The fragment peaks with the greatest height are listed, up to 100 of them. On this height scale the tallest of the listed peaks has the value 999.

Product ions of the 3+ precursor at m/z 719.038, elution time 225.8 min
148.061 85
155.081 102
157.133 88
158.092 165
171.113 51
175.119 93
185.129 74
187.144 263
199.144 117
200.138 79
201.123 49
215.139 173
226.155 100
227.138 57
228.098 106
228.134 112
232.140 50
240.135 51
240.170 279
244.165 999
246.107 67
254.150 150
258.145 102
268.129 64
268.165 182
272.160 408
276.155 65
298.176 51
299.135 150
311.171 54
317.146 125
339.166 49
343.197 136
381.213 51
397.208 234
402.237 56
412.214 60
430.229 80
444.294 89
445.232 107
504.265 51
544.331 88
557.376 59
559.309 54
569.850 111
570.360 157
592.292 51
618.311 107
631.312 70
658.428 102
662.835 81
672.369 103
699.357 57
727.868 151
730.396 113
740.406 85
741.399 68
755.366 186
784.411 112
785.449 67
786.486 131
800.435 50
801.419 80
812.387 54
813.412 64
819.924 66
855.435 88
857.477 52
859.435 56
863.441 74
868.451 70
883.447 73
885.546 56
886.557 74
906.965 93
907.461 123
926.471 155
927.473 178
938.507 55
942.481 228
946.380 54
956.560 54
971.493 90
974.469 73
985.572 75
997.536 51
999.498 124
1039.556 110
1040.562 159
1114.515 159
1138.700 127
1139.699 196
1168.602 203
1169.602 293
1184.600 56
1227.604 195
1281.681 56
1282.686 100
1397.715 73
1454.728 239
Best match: (cam)-TLASSAIGGILDMIHNVEEK
Probability correct: 0.60
Other candidates: another sequence or form [0.40]
Identified fragments: {"228.098": "internal ASS-18", "228.134": "internal IGG", "244.165": "a2", "246.107": "internal ASS", "254.150": "b2-18", "258.145": "y2-18", "272.160": "b2", "276.155": "y2", "317.146": "internal ASSA", "343.197": "b3", "402.237": "a4", "412.214": "b4-18", "430.229": "b4", "504.265": "y4", "618.311": "y5", "699.357": "y12(2+)", "727.868": "y13(2+)", "755.366": "y6", "784.411": "y14(2+)", "819.924": "y15(2+)", "863.441": "y16(2+)", "868.451": "y7", "906.965": "y17(2+)", "907.461": "y17(2+) iso1", "942.481": "y18(2+)", "999.498": "y8", "1114.515": "y9", "1227.604": "y10", "1397.715": "y12", "1454.728": "y13"}

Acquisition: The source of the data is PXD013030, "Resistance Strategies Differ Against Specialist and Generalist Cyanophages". Enzymatic digestion was performed using trypsin. For these measurements the instrument was Q Exactive and fragmentation was done by HCD.